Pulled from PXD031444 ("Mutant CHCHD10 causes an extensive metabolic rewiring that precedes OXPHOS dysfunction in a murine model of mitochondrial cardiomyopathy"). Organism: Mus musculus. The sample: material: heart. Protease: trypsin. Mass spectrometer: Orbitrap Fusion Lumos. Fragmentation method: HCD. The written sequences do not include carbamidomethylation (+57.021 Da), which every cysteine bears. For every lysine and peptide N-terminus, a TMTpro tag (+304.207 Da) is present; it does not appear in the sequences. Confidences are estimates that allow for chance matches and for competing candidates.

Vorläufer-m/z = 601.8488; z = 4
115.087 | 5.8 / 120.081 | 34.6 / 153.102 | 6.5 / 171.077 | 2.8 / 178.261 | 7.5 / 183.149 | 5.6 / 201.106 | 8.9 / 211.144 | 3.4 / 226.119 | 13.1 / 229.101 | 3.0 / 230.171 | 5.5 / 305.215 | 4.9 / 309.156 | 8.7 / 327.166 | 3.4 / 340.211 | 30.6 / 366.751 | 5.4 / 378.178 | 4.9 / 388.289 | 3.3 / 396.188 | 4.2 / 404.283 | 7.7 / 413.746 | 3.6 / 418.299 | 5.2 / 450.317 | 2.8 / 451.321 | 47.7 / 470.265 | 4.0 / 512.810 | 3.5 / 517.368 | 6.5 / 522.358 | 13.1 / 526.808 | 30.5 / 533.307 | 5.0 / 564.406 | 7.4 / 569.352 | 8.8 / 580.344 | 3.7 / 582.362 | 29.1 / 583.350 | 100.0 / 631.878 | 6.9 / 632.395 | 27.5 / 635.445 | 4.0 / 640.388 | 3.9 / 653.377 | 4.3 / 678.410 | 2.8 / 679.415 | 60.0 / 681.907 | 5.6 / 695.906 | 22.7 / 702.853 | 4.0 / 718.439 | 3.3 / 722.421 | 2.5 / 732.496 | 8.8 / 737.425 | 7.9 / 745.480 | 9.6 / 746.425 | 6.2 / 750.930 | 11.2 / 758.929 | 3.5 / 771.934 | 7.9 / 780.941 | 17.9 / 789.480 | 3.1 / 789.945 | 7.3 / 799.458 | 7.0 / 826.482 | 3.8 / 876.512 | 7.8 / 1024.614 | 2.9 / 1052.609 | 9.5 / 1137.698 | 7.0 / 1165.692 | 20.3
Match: YRDTVLLPQTSFPMK (confidence 99%)
Modified residues: only the fixed ones
Molecular formula: C98[13C]14H180N22[15N]4O29S
Mass error: +7.5 ppm
Backbone bonds with an ion: 10 of 14
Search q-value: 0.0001
From protein: Isoleucine--tRNA ligase, mitochondrial (Iars2, Q8BIJ6)
Location: 60-74
Species: Mus musculus
Neutral mass: 2403.366 Da
Explained peaks:
  583.35 b7²⁺
  679.42 y3
  451.32 y1
  120.08 imm. F
  340.21 y3²⁺
  526.81 b6²⁺
  582.36 y2
  695.91 b9²⁺
  1165.69 b7
  780.94 b11-H2O²⁺
  226.12 int PQ
  1052.61 b6
  201.11 int PM-CO
  309.16 int PQT-H2O
  737.43 b10-H2O²⁺
  789.95 b11²⁺
  1137.70 a7
  631.88 b8²⁺
  746.43 b10²⁺
  183.15 int LP-CO
  305.22 cleaved tag
  470.27 b5²⁺
  826.48 y4
  413.75 y4²⁺
  211.14 int LP
  327.17 int PQT
  229.10 int PM
  1024.61 a6